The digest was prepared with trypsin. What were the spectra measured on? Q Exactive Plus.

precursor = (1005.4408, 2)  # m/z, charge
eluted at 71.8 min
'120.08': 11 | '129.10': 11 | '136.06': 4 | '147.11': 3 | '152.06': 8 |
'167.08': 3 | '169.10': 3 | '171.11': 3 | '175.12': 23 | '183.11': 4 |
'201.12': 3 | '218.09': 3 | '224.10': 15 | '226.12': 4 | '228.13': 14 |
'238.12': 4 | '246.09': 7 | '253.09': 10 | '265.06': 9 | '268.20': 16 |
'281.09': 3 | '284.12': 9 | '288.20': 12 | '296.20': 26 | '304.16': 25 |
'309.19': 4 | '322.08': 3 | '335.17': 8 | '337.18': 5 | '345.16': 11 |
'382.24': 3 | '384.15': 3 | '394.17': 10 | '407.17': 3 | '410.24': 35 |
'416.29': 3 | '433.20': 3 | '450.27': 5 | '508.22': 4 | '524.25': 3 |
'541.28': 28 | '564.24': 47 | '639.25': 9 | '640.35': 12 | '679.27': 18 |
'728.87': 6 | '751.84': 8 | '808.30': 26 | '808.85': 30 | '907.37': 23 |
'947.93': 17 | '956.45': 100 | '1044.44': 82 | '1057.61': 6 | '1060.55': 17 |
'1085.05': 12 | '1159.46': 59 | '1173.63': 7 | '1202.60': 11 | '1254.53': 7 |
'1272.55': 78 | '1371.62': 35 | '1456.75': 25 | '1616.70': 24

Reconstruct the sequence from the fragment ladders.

The uncharged mass of the precursor at m/z 1005.4408 (2+) is 2008.867 Da.

y ions, from the C-terminus, starting at water plus a proton (19.018):
y1 175.12: +156.10 = R
y2 304.16: +129.04 = E
y3 433.20: +129.04 = E
y4 564.24: +131.04 = M
y5 679.27: +115.03 = D
y6 808.30: +129.03 = E
y7 907.37: +99.07 = V
y8 1044.44: +137.07 = H
y9 1159.46: +115.02 = D
y10 1272.55: +113.09 = L/I
y11 1371.62: +99.07 = V
y13 1616.70: +245.08 = a mass that would fit M + N
Remainder from the last y ion to MH+: 393.17 = a gap, not read here

Take a proton (1.007) as the start and read the b series from the N-terminus:
b ion 281.09: +280.08 = a gap, not read here
b ion 394.17: +113.08 = L/I
b ion 508.22: +114.05 = N
b ion 639.25: +131.03 = M

Putting the steps together: [280.08]LNMVLDHVEDMEER. This is not a full sequence. L stands for leucine or isoleucine, which have the same mass.

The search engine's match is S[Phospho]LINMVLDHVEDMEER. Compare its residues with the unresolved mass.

Gap 280.08 -> S[Phospho]L (280.082)
Calculated mass 2008.864 Da; observed 2008.867 Da.

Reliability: almost certain
Identified fragments:
mz,ion
175.12,y1
183.11,b2-H3PO4
218.09,internal NM-CO
228.13,internal IN
246.09,internal NM
253.09,a2
281.09,b2
296.20,b3-H3PO4
304.16,y2
345.16,internal NMV
394.17,b3
410.24,b4-H3PO4
433.20,y3
508.22,b4
541.28,b5-H3PO4
564.24,y4
639.25,b5
640.35,b6-H3PO4
679.27,y5
751.84,y12++
808.30,y6
808.85,y13++
907.37,y7
956.45,precursor-H3PO4++
1044.44,y8
1159.46,y9
1254.53,y10-H2O
1272.55,y10
1371.62,y11
1616.70,y13